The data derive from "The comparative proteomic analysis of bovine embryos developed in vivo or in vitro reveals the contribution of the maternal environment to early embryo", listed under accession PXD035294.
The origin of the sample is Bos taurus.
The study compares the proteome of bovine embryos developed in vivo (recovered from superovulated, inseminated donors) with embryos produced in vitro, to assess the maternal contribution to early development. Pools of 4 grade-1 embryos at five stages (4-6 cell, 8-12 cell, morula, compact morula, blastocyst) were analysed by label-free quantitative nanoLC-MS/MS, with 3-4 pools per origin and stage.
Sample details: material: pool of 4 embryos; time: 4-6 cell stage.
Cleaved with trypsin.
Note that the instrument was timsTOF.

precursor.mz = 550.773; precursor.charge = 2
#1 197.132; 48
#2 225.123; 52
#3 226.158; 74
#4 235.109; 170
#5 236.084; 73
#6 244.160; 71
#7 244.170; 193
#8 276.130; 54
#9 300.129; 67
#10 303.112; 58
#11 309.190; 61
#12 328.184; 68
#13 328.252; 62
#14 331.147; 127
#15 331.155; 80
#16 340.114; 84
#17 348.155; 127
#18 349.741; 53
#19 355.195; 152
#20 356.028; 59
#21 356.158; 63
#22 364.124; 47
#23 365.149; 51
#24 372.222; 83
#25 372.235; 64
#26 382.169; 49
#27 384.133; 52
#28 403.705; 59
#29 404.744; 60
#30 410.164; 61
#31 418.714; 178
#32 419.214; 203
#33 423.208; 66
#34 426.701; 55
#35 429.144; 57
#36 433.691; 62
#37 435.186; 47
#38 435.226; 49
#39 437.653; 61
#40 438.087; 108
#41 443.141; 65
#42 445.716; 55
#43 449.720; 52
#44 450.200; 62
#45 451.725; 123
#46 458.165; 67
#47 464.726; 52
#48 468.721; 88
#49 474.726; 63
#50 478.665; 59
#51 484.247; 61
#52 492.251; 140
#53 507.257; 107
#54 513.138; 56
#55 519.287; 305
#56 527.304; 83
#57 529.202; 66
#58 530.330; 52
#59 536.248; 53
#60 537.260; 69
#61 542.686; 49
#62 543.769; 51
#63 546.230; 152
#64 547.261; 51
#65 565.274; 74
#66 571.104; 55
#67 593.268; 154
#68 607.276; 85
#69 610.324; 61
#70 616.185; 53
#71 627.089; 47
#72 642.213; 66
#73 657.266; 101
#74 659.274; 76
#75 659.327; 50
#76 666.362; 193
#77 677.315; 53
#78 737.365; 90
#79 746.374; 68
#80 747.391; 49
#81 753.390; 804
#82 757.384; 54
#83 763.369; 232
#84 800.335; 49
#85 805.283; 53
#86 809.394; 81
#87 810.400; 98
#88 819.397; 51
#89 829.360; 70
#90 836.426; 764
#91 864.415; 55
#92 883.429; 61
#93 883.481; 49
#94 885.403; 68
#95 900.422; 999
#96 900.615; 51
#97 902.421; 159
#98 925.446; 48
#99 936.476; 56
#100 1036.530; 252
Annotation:
y2 244.160
y3 372.222
y4 519.287
y5 666.362
y6 753.390
y7 900.422
y8 2+ 507.257
b3 348.155
b4 435.186
y3-NH3 355.195
y7-CH4SO 836.426
Sequences that fit:
  SIM[Oxidation]SFFQPK: 99%
Intensity explained: 35%
Bond coverage: 7 of 8
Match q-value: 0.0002
From protein: DNA ligase (LIG1, A0A3S5ZPU0)
Position in protein: 156-164
Measured neutral mass: 1099.531 Da
Stretches of unproven order: P8-K9